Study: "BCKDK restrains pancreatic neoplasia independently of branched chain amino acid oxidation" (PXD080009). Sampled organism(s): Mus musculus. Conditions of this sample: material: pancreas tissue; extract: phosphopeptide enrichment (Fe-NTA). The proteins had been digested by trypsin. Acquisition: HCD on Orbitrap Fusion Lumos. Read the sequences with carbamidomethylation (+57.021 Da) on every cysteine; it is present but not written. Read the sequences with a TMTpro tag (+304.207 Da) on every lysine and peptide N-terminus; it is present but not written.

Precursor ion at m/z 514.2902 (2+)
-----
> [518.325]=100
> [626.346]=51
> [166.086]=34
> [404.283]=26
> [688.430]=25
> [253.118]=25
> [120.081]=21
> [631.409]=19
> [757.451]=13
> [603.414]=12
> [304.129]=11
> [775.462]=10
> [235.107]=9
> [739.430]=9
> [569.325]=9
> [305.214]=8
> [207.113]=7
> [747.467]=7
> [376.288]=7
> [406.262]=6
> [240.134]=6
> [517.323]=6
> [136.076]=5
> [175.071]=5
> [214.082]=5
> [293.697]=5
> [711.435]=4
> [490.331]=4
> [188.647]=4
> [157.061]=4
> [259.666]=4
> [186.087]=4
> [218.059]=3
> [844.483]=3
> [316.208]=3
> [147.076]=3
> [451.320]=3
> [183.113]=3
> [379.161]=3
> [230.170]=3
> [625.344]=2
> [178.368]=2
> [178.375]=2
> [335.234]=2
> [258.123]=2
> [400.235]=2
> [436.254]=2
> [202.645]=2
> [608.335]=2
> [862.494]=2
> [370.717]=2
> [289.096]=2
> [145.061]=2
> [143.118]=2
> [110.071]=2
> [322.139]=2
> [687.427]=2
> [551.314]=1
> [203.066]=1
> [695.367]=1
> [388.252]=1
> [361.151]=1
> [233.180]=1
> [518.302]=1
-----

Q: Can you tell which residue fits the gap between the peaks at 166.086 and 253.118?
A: Subtraction gives 87.032, which matches the residue mass of serine (S) (87.032).

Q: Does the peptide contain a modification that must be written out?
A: Negative.

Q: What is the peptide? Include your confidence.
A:
1. VNIGSSF (confidence 0.99)

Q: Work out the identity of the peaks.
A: 518.325 b2, 166.086 y1, 404.283 b1, 688.430 b4, 253.118 y2, 120.081 imm F, 631.409 b3, 757.451 b5-H2O, 603.414 a3, 775.462 b5, 235.107 y2-H2O, 305.214 tag ion, 747.467 a5, 376.288 a1, 175.071 int. SS, 490.331 a2, 157.061 int. SS-H2O, 844.483 b6-H2O, 147.076 int. SS-CO, 379.161 y4-H2O, 862.494 b6, 145.061 int. GS, 322.139 y3-H2O

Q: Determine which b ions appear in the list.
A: b1, b2, b3, b4, b5 and b6.

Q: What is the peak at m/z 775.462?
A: Peak at m/z 775.462, assigned b5: the first 5 residues (VNIGS), charge 1+.

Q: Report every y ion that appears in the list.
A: y1 and y2.

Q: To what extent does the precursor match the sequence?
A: The mass error is -1.2 ppm, as the calculated m/z is 514.2908.